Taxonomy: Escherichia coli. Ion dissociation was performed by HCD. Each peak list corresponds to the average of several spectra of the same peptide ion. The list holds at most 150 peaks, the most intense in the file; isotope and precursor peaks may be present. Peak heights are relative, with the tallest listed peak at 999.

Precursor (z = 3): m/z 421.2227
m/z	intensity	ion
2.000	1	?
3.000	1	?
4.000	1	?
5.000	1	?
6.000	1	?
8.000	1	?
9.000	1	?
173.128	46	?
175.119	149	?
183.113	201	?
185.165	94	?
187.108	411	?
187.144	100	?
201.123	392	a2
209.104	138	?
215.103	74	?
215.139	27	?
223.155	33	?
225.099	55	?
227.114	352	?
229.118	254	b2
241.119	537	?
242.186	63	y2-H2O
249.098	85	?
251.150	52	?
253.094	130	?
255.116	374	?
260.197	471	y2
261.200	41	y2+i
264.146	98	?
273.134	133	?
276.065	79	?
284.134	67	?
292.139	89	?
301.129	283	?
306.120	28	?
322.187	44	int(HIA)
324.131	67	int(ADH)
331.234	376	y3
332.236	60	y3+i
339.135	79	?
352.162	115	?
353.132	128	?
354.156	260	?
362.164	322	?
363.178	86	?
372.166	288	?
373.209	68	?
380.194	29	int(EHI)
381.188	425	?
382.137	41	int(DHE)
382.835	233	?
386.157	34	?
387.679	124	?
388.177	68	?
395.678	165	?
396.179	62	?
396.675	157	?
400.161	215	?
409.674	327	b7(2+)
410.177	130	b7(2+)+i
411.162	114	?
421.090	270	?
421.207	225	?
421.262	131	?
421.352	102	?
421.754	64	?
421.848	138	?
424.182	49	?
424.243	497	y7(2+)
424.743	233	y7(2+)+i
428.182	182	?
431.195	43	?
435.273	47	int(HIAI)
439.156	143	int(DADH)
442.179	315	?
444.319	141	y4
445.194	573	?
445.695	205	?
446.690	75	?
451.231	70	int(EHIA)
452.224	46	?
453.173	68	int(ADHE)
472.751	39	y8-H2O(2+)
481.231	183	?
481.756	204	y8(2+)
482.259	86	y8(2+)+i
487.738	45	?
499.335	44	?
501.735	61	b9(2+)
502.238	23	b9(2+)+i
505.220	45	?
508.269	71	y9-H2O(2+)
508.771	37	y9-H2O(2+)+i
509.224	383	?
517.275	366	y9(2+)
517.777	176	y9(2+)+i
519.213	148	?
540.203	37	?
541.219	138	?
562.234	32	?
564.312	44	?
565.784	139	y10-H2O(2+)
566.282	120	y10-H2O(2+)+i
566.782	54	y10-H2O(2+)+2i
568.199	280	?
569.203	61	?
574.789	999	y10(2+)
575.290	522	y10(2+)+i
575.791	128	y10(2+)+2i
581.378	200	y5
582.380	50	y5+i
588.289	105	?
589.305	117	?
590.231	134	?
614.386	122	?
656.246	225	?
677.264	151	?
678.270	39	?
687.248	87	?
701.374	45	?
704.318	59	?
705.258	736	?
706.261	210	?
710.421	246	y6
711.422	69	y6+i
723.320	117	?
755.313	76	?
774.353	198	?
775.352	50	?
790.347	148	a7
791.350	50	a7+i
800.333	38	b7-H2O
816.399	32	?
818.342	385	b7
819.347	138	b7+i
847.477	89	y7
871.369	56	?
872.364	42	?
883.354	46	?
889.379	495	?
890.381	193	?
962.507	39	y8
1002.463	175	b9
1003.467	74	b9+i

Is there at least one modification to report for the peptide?
No modification to report.

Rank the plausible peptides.
IDADHEHIAIK 99%

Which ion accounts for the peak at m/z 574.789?
The ion at m/z 574.789 is y10(2+), corresponding to the last 10 residues (DADHEHIAIK), charge 2+.

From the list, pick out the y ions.
y2, y3, y4, y5, y6, y7, y8, y9 and y10.

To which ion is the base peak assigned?
The peak at m/z 574.789 is the ion y10(2+), which here means the last 10 residues (DADHEHIAIK), charge 2+.

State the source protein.
Small ribosomal subunit protein uS2 (rpsB, P0A7V0), residues 164 to 174.